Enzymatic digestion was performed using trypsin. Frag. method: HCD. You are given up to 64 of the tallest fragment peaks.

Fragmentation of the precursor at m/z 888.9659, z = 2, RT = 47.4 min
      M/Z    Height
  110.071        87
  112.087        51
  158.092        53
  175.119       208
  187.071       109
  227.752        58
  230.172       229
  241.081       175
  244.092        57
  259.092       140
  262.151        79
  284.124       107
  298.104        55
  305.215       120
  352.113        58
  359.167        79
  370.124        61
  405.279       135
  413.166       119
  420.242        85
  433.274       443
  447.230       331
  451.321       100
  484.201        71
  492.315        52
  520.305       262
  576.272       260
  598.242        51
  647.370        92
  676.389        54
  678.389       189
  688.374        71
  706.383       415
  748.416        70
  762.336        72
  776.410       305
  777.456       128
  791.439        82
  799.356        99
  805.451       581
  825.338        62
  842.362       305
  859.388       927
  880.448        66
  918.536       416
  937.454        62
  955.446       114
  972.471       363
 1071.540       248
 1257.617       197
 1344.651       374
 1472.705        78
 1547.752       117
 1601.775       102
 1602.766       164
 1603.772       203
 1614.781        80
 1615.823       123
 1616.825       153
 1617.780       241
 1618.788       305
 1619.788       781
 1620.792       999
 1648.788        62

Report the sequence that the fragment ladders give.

A precursor at m/z 888.9659 with charge 2+ means a neutral mass of 1775.917 Da.

y series (read from the C-terminus; start 19.018, water plus a proton):
y1 175.119: +156.101 = R
y2 262.151: +87.032 = S
y4 447.230: +185.079 = possibly A + N, or G + Q (order not shown)
y5 576.272: +129.042 = E
y(n) 762.336: +186.064 = possibly W, or A + D, or E + G (order not shown)
y(n) 859.388: +97.052 = P
y(n) 972.471: +113.083 = L/I
y(n) 1071.540: +99.069 = V
y(n) 1257.617: +186.077 = W
y(n) 1344.651: +87.034 = S
Mass difference, last y ion to MH+: 432.27 = Q with the terminal +304.21

b ions: N-terminus first, starting mass one proton (1.007):
b1 433.274: +432.267 = Q with the terminal +304.21
b2 520.305: +87.031 = S
b3 706.383: +186.078 = W
b4 805.451: +99.068 = V
b5 918.536: +113.085 = L/I

Reading, N- to C-terminus: [TMTpro]-QSWVLP[gap 186.064]E[gap 185.079]SR (unresolved stretches are given as masses). L stands for leucine or isoleucine, which have the same mass.

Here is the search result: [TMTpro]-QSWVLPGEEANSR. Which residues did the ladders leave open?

The gap of 186.064 is GE, calculated 186.064.
The gap of 185.079 is AN, calculated 185.080.
Calculated mass 1775.913 Da; observed 1775.917 Da.

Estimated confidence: 99%
Fragment matches: 112.087 (Imm-R-NH3); 158.092 (y1-NH3+); 175.119 (y1+); 187.071 (int. GE); 241.081 (int. EE-H2O); 259.092 (int. EE); 262.151 (y2+); 284.124 (int. PGE); 305.215 (whole tag); 359.167 (y3-NH3+); 405.279 (a1+); 413.166 (int. PGEE); 433.274 (b1+); 447.230 (y4+); 484.201 (int. PGEEA); 520.305 (b2+); 576.272 (y5+); 598.242 (int. PGEEAN); 678.389 (a3+); 688.374 (b3-H2O+); 706.383 (b3+); 762.336 (y7+); 777.456 (a4+); 805.451 (b4+); 842.362 (y8-NH3+); 859.388 (y8+); 880.448 (precursor-NH3++); 918.536 (b5+); 955.446 (y9-NH3+); 972.471 (y9+); 1071.540 (y10+); 1257.617 (y11+); 1344.651 (y12+)